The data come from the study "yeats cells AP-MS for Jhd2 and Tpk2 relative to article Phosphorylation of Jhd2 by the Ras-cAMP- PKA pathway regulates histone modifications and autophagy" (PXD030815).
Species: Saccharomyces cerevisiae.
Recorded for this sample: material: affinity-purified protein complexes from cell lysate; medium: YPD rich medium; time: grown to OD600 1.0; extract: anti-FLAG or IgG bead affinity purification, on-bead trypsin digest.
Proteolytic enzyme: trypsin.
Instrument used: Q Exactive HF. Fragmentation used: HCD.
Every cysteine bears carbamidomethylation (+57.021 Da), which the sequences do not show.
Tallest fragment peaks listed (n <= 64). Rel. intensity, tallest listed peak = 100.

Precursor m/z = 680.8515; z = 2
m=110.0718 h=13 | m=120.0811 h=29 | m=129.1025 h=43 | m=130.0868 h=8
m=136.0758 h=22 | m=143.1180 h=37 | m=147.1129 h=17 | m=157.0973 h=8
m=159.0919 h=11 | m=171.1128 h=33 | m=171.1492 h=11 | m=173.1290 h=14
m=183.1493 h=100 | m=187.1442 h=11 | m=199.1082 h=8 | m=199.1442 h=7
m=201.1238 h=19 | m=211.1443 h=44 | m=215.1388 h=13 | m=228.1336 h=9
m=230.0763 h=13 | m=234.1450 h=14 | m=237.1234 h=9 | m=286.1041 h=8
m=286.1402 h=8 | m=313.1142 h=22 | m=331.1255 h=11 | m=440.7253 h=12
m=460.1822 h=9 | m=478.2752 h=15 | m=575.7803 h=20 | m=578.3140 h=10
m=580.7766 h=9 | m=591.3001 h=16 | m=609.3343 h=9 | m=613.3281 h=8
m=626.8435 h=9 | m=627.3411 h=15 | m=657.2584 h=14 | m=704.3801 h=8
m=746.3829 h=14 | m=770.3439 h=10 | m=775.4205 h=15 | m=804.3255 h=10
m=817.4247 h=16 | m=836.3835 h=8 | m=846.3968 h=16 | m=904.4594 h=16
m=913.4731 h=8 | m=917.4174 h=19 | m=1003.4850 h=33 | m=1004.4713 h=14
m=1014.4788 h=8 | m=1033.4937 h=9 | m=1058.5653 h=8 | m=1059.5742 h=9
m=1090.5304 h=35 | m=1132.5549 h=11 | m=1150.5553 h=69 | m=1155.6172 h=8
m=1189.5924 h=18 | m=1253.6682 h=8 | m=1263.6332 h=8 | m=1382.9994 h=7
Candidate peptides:
  PIFGEAHDFLSK, 99%
Elemental formula: C64H93N15O18
Explained intensity: 40%
Protein match: Glutamate--tRNA ligase, cytoplasmic (GUS1, P46655)
Protein positions: 157-168
Peak assignments: y1 (147.1129), y2 (234.1450), y6 (746.3829), y7 (817.4247), y9 (1003.4850), y10 (1150.5553), y10(2+) (575.7803), y11 (1263.6332), b2 (211.1443), y1-H2O (129.1025), y1-NH3 (130.0868), a2 (183.1493), immonium H (110.0718), immonium F (120.0811)